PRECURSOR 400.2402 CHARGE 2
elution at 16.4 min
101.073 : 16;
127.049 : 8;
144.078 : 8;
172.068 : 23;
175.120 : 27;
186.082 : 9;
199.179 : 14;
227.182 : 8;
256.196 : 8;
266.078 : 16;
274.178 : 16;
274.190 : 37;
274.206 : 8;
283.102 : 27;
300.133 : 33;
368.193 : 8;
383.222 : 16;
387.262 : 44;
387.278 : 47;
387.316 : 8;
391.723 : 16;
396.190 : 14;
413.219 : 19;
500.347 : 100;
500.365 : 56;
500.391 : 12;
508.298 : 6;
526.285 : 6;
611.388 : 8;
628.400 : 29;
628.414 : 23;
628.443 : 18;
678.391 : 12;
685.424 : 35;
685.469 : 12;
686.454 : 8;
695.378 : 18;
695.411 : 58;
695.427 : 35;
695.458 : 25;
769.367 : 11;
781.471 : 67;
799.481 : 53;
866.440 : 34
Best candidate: NGQLIVR (99%)
Mass error: -6.7 ppm
Bonds covered: 6 of 6
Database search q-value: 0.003
Source protein: Uncharacterized protein (T265_01684, A0A074ZYW3)
Fragment assignments:
mz,ion
144.078,a2
172.068,b2
175.120,y1
274.190,y2
283.102,b3-17
300.133,b3
387.278,y3
391.723,p-17(2+)
396.190,b4-17
413.219,b4
500.347,y4
508.298,b5-18
611.388,y5-17
628.414,y5
685.424,y6
799.481,p

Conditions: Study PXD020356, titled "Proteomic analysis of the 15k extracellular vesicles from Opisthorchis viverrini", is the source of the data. Sample organism: Opisthorchis viverrini. Proteins were subjected to digestion with trypsin. Acquisition was done on TripleTOF 6600.